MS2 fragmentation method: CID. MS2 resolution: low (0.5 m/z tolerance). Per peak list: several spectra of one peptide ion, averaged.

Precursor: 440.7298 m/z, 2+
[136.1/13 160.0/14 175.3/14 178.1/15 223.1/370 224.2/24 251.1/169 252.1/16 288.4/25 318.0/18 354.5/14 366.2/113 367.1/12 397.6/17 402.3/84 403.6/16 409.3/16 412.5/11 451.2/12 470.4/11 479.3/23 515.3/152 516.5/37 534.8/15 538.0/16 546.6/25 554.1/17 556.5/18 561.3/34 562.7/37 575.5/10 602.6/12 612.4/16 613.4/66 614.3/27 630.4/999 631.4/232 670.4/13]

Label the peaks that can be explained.
y2 +LR	288.4
y3 +N	402.3
y4 +L	515.3
y5 +D	630.4
b2 +SY	251.1
b3 +D	366.2
b4 +L	479.3
y5-17	613.4
a2	223.1
b3 iso1	367.1
y5-17 iso1	614.3
y5 iso1	631.4

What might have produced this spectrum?
SYDLNLR
Match confidence: 99%
Competing matches: none in contention

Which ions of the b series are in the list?
b2, b3 and b4.

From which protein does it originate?
Constitutive lysine decarboxylase (ldcC, P52095), residues 559 to 565.